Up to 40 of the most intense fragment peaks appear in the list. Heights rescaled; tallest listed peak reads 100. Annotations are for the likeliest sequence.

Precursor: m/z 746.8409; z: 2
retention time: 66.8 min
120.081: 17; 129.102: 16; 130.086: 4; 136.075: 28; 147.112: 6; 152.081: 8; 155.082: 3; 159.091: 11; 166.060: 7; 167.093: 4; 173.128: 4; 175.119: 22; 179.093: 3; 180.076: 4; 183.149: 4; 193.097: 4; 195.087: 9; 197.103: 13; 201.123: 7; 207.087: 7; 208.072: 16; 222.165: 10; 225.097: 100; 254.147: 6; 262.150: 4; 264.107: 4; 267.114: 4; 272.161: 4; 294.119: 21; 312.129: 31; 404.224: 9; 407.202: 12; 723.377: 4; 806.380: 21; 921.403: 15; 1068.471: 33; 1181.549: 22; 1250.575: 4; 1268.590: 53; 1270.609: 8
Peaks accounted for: 175.12 -> y1, 404.22 -> y4, 806.38 -> y7, 921.40 -> y8, 1068.47 -> y9, 1181.55 -> y10, 1268.59 -> y11, 225.10 -> b2, 312.13 -> b3, 1250.58 -> y11-H2O, 207.09 -> b2-H2O, 294.12 -> b3-H2O, 407.20 -> b4-H2O, 197.10 -> a2, 173.13 -> internal SI-CO, 201.12 -> internal SI, 120.08 -> F immonium
Best candidate: SHSIFDC[Carbamidomethyl]LESAAR
Confidence in the match: firm, 99%
Modifications: carbamidomethylation on C7
Precursor mass error: -6.9 ppm
Organism: Mus musculus
Precursor neutral mass: 1491.667 Da
Order not shown by the fragments: S1-H2, C7-E9, S10-A12

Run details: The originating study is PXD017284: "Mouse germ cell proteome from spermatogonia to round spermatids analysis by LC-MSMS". The sample is from Mus musculus. Experimental condition: material: male germ cells; fraction: fraction 2. The digestion used trypsin. Recorded with HCD fragmentation (instrument: Q Exactive HF).